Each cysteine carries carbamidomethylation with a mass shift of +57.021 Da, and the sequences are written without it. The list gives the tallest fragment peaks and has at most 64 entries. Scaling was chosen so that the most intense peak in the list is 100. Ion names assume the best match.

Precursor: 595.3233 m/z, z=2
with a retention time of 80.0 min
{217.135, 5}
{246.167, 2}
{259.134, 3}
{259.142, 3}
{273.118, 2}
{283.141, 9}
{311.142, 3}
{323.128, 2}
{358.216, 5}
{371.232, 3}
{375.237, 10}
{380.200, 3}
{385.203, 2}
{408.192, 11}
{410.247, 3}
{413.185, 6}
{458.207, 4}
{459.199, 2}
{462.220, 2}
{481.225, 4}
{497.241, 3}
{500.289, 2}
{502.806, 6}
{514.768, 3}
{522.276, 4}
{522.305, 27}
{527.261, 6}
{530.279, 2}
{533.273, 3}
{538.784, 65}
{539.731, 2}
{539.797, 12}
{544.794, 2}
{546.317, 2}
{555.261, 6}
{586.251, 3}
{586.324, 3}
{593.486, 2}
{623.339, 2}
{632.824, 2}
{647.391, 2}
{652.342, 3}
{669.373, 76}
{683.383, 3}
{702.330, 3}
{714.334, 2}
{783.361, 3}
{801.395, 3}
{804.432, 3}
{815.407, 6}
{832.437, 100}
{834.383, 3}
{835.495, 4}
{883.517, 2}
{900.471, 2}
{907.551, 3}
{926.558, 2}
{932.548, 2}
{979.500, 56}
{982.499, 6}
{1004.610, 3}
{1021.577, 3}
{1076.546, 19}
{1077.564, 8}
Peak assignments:
375.237 → y3
522.305 → y4
669.373 → y5
832.437 → y6
979.500 → y7
1076.546 → y8
538.784 → y8^2
358.216 → b3
815.407 → b6
259.142 → y2-NH3
652.342 → y5-NH3
586.324 → precursor-H2O^2
311.142 → int. FY
408.192 → int. PFY
458.207 → int. FYF
555.261 → int. PFYF
702.330 → int. PFYFF
801.395 → int. PFYFFV
Sequence: IPFYFFVTR
Estimated probability: 0.99
Mods: none; Theoretical neutral mass: 1188.6332 Da; Precursor error: -0.9 ppm; Measured neutral mass: 1188.632 Da

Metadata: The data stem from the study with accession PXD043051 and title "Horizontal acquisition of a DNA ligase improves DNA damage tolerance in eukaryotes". The sample was taken from Adineta vaga. Conditions of this sample: material: whole animal soluble protein extract. Digestion of the proteins employed trypsin. Measured on timsTOF Pro.